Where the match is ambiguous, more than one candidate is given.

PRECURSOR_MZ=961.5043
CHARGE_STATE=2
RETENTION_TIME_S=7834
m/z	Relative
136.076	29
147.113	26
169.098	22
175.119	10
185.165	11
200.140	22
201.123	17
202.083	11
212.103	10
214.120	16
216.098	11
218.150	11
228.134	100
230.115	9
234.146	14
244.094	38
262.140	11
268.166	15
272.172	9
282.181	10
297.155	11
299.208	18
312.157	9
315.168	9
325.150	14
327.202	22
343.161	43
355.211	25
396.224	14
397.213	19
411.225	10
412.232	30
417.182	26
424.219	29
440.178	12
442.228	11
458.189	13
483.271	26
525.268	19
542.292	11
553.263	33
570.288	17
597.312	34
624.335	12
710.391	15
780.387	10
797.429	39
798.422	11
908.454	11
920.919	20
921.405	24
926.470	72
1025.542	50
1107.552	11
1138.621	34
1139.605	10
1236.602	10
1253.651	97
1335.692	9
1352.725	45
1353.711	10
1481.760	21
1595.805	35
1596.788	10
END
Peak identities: y1 at 147.113, a3 at 200.140, y2-17 at 201.123, VN internal at 214.120, NE-28 internal at 216.098, y2 at 218.150, b3 at 228.134, NE internal at 244.094, SLN-18 internal at 297.155, a4 at 299.208, SLN internal at 315.168, VNE-18 internal at 325.150, b4 at 327.202, VNE internal at 343.161, y3 at 355.211, y4 at 412.232, b5-17 at 424.219, VNEV internal at 442.228, NEVD internal at 458.189, y5 at 483.271, a6 at 542.292, b6-17 at 553.263, b6 at 570.288, y6 at 597.312, y7 at 710.391, y8 at 797.429, y9-18 at 908.454, y9 at 926.470, y10 at 1025.542, y11 at 1138.621, y12 at 1253.651, y13-17 at 1335.692, y13 at 1352.725, y14 at 1481.760, y15 at 1595.805
Assignment: GGIVNEVDLVESLNAGHAK
Certainty: very high, 99%
PTMs: none
Calculated monoisotopic mass: 1920.9905 Da
Mass error: +1.8 ppm
Explained intensity: 72%
Bond coverage: 16 of 18
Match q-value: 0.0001
Organism: Caenorhabditis elegans

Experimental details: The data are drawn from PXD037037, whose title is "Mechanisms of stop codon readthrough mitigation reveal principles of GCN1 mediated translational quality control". Organisms in this study: Caenorhabditis elegans and Homo sapiens. Protein cleavage by trypsin. Acquired on Q Exactive HF with HCD.